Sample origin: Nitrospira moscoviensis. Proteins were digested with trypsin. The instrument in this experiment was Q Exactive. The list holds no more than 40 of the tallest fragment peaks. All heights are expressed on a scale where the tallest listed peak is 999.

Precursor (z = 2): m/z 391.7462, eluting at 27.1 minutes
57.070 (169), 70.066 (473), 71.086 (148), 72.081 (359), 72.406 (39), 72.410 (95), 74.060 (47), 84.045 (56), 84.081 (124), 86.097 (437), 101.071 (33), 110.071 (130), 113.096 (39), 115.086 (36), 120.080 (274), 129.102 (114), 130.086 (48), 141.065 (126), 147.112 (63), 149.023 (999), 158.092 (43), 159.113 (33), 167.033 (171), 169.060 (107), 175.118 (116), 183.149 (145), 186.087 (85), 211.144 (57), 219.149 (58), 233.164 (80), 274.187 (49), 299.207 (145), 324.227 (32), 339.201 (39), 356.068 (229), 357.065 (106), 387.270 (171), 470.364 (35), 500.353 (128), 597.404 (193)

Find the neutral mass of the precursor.
It is 781.478 Da, since (m/z − 1.00728) × 2 gives that value.

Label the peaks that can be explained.
175.118 → y1
274.187 → y2
387.270 → y3
500.353 → y4
597.404 → y5
299.207 → y5++
186.087 → b2
169.060 → b2-NH3
158.092 → a2
324.227 → int. PLL
70.066 → imm. P
72.081 → imm. V
86.097 → imm. L/I

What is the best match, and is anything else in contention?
{"ANPLLVR": "99%"}

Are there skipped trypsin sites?
No missed sites.

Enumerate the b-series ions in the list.
b2.